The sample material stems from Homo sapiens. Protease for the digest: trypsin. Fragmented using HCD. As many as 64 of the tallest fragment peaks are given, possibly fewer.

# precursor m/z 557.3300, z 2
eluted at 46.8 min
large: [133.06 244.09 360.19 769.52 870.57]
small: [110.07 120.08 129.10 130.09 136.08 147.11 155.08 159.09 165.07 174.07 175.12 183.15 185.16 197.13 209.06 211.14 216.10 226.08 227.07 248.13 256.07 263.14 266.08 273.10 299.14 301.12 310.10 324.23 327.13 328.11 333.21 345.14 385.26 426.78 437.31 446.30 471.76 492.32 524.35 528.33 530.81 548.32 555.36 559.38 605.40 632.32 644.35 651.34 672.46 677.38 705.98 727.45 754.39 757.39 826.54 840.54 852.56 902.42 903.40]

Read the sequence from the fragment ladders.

In neutral form, the 2+ precursor at m/z 557.3300 has a mass of 1112.645 Da.

For the y series, read from the C-terminus and start from water plus a proton (19.018):
y1 147.11: +128.09 = K
y3 333.21: +186.10 = a mass that would fit S + V
y4 446.30: +113.09 = L/I
y5 559.38: +113.08 = L/I
y6 672.46: +113.08 = L/I
y7 769.52: +97.06 = P
y8 870.57: +101.05 = T
Subtract the last y ion from the whole peptide (MH+): 243.08 = a mass that would fit D + Q, or E + N, or G + W

With a proton (1.007) as the starting point, the b ladder from the N-terminus reads:
b2 244.09: +243.08 = a mass that would fit D + Q, or E + N, or G + W
b3 345.14: +101.05 = T

That gives [gap 243.08]TPLLL[gap 186.10]K; these steps do not settle the rest. I and L are not distinguished.

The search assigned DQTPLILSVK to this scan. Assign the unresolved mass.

- DQ: calculated 243.086, observed 243.08
- SV: calculated 186.100, observed 186.10
Whole peptide: calculated 1112.644 Da, measured 1112.645.

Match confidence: high
Assignments:
129.10  y(1)-H2O
130.09  y(1)-NH3
147.11  y(1)
183.15  int PL-CO
211.14  int PL
216.10  a(2)
226.08  b(2)-H2O
227.07  b(2)-NH3
244.09  b(2)
324.23  int PLI
327.13  b(3)-H2O
328.11  b(3)-NH3
333.21  y(3)
345.14  b(3)
385.26  y(7)^2
426.78  y(8)-H2O^2
437.31  int PLIL
446.30  y(4)
524.35  int PLILS
548.32  precursor-H2O^2
559.38  y(5)
651.34  b(6)-NH3
672.46  y(6)
769.52  y(7)
852.56  y(8)-H2O
870.57  y(8)